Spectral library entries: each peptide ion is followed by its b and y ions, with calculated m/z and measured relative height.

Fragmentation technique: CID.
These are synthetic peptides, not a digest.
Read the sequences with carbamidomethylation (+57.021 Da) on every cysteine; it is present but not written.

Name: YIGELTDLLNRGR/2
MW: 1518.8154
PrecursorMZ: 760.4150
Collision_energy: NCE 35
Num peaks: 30
232.1404 2 y2
277.1547 5 b2
334.1761 2 b3
364.7299 25 y6++
388.2415 2 y3
422.2434 3 y7++
463.2187 8 b4
472.7672 3 y8++
502.2845 3 y4
529.3093 25 y9++
576.3028 5 b5
593.8306 3 y10++
615.3685 5 y5
622.3413 15 y11++
673.3591 1 b12++
677.3505 3 b6
678.8834 4 y12++
728.4526 100 y6
792.3774 21 b7
843.4796 5 y7
905.4615 2 b8
944.5272 4 y8
1018.5455 1 b9
1057.6113 2 y9
1132.5885 1 b10
1186.6538 1 y10
1243.6753 2 y11
1288.6896 4 b11
1345.7111 4 b12
1356.7594 1 y12

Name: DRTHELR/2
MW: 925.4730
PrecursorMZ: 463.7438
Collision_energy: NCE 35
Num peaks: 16
175.1190 10 y1
272.1353 3 b2
277.6559 1 y4++
288.2030 75 y2
320.1459 3 b5++
328.1797 32 y5++
373.1830 1 b3
376.6879 5 b6++
406.2303 100 y6++
417.2456 2 y3
510.2419 9 b4
554.3045 3 y4
639.2845 57 b5
655.3522 7 y5
752.3686 11 b6
811.4533 1 y6

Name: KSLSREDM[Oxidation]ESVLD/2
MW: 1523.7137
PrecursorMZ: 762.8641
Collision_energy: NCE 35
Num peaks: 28
216.1343 1 b2
247.1288 1 y2
329.2183 1 b3
346.1973 1 y3
416.2504 2 b4
433.2293 1 y4
555.2426 2 y9++
562.2719 1 y5
572.3515 3 b5
590.2692 13 b10++
598.7586 5 y10++
639.8033 66 b11++
655.3007 5 y11++
696.3454 100 b12++
701.3940 7 b6
709.3073 10 y6
816.4210 14 b7
824.3342 1 y7
953.3768 1 y8
963.4564 4 b8
1092.4990 2 b9
1109.4779 1 y9
1179.5310 3 b10
1196.5100 1 y10
1278.5995 6 b11
1309.5940 3 y11
1391.6835 1 b12
1396.6261 6 y12

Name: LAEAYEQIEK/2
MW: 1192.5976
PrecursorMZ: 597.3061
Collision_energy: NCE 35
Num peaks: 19
185.1284 19 b2
276.1554 15 y2
314.1711 21 b3
385.2082 29 b4
389.2395 14 y3
405.2056 5 y6++
505.2455 33 y8++
517.2980 26 y4
540.7640 7 y9++
548.2715 23 b5
646.3406 60 y5
677.3141 12 b6
805.3727 9 b7
809.4039 98 y6
880.4411 83 y7
918.4567 21 b8
1009.4836 100 y8
1047.4993 29 b9
1080.5208 12 y9

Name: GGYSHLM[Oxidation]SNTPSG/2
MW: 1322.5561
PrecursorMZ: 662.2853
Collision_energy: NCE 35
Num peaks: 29
260.1241 45 y3
278.1135 1 b3
308.1479 1 b6++
361.1718 11 y4
365.1456 1 b4
381.6656 1 b7++
425.1816 1 b8++
475.2147 1 y5
480.2162 1 y9++
482.2031 1 b9++
502.2045 3 b5
523.7322 5 y10++
532.7269 6 b10++
562.2467 8 y6
581.2533 7 b11++
605.2639 1 y11++
615.2885 17 b6
624.7693 11 b12++
709.2821 3 y7
762.3239 24 b7
822.3662 3 y8
849.3560 5 b8
959.4251 1 y9
963.3989 21 b9
1046.4572 14 y10
1064.4465 100 b10
1161.4994 1 b11
1209.5205 1 y11
1266.5419 1 y12

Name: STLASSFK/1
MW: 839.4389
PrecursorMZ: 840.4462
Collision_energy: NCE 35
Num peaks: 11
294.1812 24 y2
302.1711 9 b3
373.2082 25 b4
381.2133 63 y3
460.2402 10 b5
468.2453 100 y4
539.2824 76 y5
547.2722 8 b6
652.3665 65 y6
694.3406 9 b7
753.4141 8 y7

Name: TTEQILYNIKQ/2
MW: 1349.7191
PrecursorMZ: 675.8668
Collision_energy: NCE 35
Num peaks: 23
203.1026 2 b2
275.1714 49 y2
332.1452 5 b3
333.1845 6 y5++
388.2554 16 y3
446.2686 2 y7++
460.2038 16 b4
502.2984 84 y4
510.2979 6 y8++
573.2878 53 b5
574.8192 26 y9++
602.8323 27 b10++
625.3430 3 y10++
665.3617 96 y5
686.3719 33 b6
778.4457 90 y6
849.4352 50 b7
891.5298 32 y7
963.4782 21 b8
1019.5884 19 y8
1076.5623 100 b9
1148.6310 13 y9
1204.6572 45 b10

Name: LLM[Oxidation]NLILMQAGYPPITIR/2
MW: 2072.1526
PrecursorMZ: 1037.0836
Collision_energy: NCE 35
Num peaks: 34
374.2108 1 b3
389.2507 12 y3
488.2537 1 b4
494.2847 1 y9++
502.3347 1 y4
558.3140 1 y10++
599.3875 1 y5
601.3378 1 b5
680.3763 1 y12++
696.4403 100 y6
714.4219 2 b6
793.4604 1 y14++
827.5059 4 b7
850.4818 1 y15++
859.5036 11 y7
916.5251 14 y8
923.9995 1 y16++
958.5464 3 b8
980.5416 2 y17++
987.5622 8 y9
1086.6050 3 b9
1115.6207 6 y10
1157.6421 12 b10
1214.6636 9 b11
1246.6613 5 y11
1359.7454 6 y12
1377.7269 68 b12
1472.8293 1 y13
1474.7797 1 b13
1571.8324 1 b14
1585.9135 1 y14
1684.9165 10 b15
1699.9564 1 y15
1899.0482 2 b17

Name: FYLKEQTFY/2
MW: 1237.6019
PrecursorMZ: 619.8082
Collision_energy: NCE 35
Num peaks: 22
182.0812 12 y1
311.1390 52 b2
329.1496 32 y2
341.1840 1 b5++
405.2133 4 b6++
408.2003 1 y6++
424.2231 23 b3
430.1973 10 y3
455.7371 8 b7++
464.7424 3 y7++
529.2713 59 b8++
546.2740 5 y8++
552.3181 10 b4
558.2559 6 y4
681.3607 7 b5
687.2985 7 y5
809.4192 28 b6
815.3934 40 y6
910.4669 56 b7
928.4775 100 y7
1057.5353 68 b8
1091.5408 3 y8

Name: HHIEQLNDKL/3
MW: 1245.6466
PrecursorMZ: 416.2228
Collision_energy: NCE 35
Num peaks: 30
132.1019 5 y1
138.0662 1 b2++
188.1155 1 y3++
194.6082 1 b3++
245.1370 13 y4++
259.1295 36 b4++
260.1969 9 y2
275.1251 20 b2
301.6790 11 y5++
323.1588 100 b5++
365.7083 34 y6++
375.2238 12 y3
379.7008 26 b6++
388.2092 12 b3
430.2296 1 y7++
436.7223 7 b7++
486.7717 3 y8++
489.2667 73 y4
494.2358 11 b8++
517.2518 26 b4
555.3011 1 y9++
558.2833 11 b9++
602.3508 43 y5
645.3104 38 b5
730.4094 9 y6
758.3944 4 b6
859.4520 1 y7
872.4373 1 b7
972.5360 1 y8
987.4643 3 b8

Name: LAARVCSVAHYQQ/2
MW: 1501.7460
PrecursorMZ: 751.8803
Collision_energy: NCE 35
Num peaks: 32
256.1656 1 b3
275.1350 4 y2
336.1865 1 b6++
373.1850 1 y6++
412.2667 3 b4
416.7010 1 y7++
429.2367 3 b8++
438.1983 7 y3
511.3351 2 b5
533.2847 31 b10++
546.2505 1 y9++
575.2573 16 y4
614.8164 32 b11++
624.3011 2 y10++
646.2944 16 y5
659.8197 5 y11++
671.3657 4 b6
678.8457 100 b12++
695.3383 4 y12++
745.3628 1 y6
758.3978 1 b7
832.3948 3 y7
857.4662 24 b8
928.5033 38 b9
992.4254 2 y8
1065.5623 38 b10
1091.4939 2 y9
1228.6255 23 b11
1247.5950 1 y10
1318.6321 1 y11
1356.6841 1 b12
1389.6692 1 y12